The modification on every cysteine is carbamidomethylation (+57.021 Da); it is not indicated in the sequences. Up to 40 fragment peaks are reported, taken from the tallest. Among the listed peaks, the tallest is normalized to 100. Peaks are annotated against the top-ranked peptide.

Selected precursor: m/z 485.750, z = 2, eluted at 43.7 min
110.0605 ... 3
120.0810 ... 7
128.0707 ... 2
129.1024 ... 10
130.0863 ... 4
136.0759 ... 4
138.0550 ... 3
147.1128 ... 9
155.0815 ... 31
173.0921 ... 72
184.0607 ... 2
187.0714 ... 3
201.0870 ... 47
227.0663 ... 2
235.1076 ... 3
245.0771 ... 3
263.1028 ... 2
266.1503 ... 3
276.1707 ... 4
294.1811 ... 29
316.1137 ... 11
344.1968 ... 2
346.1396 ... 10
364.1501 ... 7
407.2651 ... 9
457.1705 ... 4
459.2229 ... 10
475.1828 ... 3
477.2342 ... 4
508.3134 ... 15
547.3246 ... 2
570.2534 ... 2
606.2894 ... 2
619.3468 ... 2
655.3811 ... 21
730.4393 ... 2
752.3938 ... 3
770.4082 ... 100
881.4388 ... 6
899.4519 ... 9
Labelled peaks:
| m/z | ion |
|---|---|
| 770.4082 | y6 |
| 173.0921 | a2 |
| 201.0870 | b2 |
| 294.1811 | y2 |
| 655.3811 | y5 |
| 508.3134 | y4 |
| 316.1137 | b3 |
| 129.1024 | y1-H2O |
| 346.1396 | int. DFT-H2O |
| 407.2651 | y3 |
| 899.4519 | y7 |
| 147.1128 | y1 |
| 120.0810 | imm F |
| 364.1501 | int. DFT |
| 881.4388 | y7-H2O |
| 130.0863 | y1-NH3 |
| 276.1707 | y2-H2O |
| 477.2342 | parent-NH3(2+) |
| 235.1076 | int. DF-CO |
| 752.3938 | y6-H2O |
| 245.0771 | int. ED |
| 227.0663 | int. ED-H2O |
| 263.1028 | int. DF |
Sequence: AEDFTIFK
Conf.: 99%
PTMs: none
Chemical formula: C46H67N9O14
Intensity explained: 83%
Backbone bonds with an ion: 7 of 7
Neutral mass: 969.485 Da
Order taken from the database: none

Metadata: The sample under study is from Homo sapiens. The fragments were produced by HCD.